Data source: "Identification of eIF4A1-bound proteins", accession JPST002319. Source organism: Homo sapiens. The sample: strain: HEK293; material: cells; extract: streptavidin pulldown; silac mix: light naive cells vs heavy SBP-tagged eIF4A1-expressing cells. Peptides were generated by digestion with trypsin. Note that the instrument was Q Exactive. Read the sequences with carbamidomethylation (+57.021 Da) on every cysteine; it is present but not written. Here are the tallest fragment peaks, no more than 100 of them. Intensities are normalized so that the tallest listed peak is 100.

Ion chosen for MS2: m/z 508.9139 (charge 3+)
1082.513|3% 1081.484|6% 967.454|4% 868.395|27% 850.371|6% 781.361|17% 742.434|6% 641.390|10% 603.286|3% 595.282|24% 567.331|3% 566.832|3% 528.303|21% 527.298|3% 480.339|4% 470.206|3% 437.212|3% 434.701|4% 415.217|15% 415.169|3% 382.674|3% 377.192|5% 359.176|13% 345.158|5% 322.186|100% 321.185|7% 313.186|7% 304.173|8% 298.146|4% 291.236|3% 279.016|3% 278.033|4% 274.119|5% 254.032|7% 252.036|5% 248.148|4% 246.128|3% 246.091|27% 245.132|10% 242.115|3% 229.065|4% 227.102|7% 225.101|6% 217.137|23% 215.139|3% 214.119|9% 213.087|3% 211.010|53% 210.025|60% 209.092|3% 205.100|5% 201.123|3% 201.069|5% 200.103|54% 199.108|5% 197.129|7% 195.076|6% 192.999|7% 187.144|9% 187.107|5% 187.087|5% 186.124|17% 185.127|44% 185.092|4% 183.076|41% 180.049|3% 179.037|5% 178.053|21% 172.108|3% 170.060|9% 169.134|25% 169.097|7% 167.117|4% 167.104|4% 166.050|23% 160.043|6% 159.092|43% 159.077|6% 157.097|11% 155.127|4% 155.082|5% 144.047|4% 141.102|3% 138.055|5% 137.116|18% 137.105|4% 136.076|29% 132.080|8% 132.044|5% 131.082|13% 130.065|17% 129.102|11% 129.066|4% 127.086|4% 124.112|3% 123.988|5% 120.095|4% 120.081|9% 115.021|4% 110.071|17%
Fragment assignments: 110.071 (H immonium) | 159.092 (W immonium) | 167.117 (y1-18) | 172.108 (a2) | 183.076 (b2-17) | 185.127 (y1) | 200.103 (b2) | 298.146 (y5^2) | 304.173 (y2-18) | 313.186 (b3) | 322.186 (y2) | 345.158 (MNV internal) | 359.176 (IMN internal) | 382.674 (y6-17^2) | 434.701 (y7^2) | 437.212 (y3) | 595.282 (y5) | 781.361 (y6) | 868.395 (y7) | 967.454 (y8)
Plausible peptides:
1. AQIMNVSWSADHR(+10) 0.99
Chemical formula: C58[13C]6H99N17[15N]4O20S
Calculated monoisotopic mass: 1523.7179 Da
Mass error: +1.3 ppm
Intensity explained: 38%
Cleavages seen: 9 of 12
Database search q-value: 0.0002
From protein: Lipoamide acyltransferase component of branched-chain alpha-keto acid dehydrogenase complex, mitochondrial (DBT, P11182)
Protein positions: 441-453
Species: Homo sapiens
Observed mass: 1523.720 Da